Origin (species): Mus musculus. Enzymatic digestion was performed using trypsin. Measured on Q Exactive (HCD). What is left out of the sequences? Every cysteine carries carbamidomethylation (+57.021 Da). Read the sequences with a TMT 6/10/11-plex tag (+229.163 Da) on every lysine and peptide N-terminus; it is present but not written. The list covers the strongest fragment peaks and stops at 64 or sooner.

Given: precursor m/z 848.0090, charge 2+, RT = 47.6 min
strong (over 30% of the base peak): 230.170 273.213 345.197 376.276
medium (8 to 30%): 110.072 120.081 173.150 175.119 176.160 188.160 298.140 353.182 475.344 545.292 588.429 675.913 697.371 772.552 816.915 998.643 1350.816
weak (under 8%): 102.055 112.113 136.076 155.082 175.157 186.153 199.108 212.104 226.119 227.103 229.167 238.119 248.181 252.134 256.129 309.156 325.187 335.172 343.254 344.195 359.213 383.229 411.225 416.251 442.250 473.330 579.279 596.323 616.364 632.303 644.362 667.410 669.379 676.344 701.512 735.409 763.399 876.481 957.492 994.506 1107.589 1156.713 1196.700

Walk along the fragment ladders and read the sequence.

The neutral mass calculated from the precursor m/z 848.0090 and charge 2+ is 1694.003 Da.

y series, read from the C-terminus, beginning at water plus a proton (19.018):
y1 376.276: +357.258 = K(+229.16)
y2 475.344: +99.068 = V
y3 588.429: +113.085 = L/I
y4 701.512: +113.083 = L/I
y5 772.552: +71.040 = A
y7 998.643: +226.091 = perhaps E + P (order unknown)
y9 1156.713: +158.070 = perhaps A + S, or G + T (order unknown)
y11 1350.816: +194.103 = maybe P + P
Beyond the last y ion, up to the whole peptide (MH+): 344.19 = D with the terminal +229.16

With a proton (1.007) as the starting point, the b ladder from the N-terminus reads:
b1 345.197: +344.190 = D with the terminal +229.16
b2 442.250: +97.053 = P
b4 596.323: +154.073 = perhaps G + P (order unknown)
b5 697.371: +101.048 = T
b 994.506: +297.135 = residues left unassigned
b 1107.589: +113.083 = L/I
Delta mass, final b ion to full peptide (MH+ minus water): 569.41 = residues left unassigned

Given the precursor mass, the b ion at 442.250 and the y ion at 1156.713 break bonds that are 97.06 apart: P
Given the precursor mass, the b ion at 596.323 and the y ion at 1156.713 break bonds that are 57.02 apart: G

Partial sequence: DPPGT<gap 226.091>ALLVK. Read L as L or I.

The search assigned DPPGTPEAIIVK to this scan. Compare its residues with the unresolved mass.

226.091 Da is PE, whose residues add up to 226.095.
Whole peptide: calculated 1694.002 Da, measured 1694.003.

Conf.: 99%
Explained peaks: 102.055 (E immonium) | 155.082 (int. PG) | 199.108 (int. TP) | 227.103 (int. PE) | 230.170 (intact tag) | 238.119 (int. PGT-H2O) | 252.134 (int. PPG) | 256.129 (int. PGT) | 298.140 (int. PEA) | 345.197 (b1) | 353.182 (int. PPGT) | 376.276 (y1) | 411.225 (int. PEAI) | 442.250 (b2) | 475.344 (y2) | 579.279 (int. PPGTPE) | 588.429 (y3) | 596.323 (b4) | 669.379 (a5) | 675.913 (y11++) | 697.371 (b5) | 701.512 (y4) | 772.552 (y5) | 994.506 (b8) | 998.643 (y7) | 1107.589 (b9) | 1156.713 (y9) | 1350.816 (y11)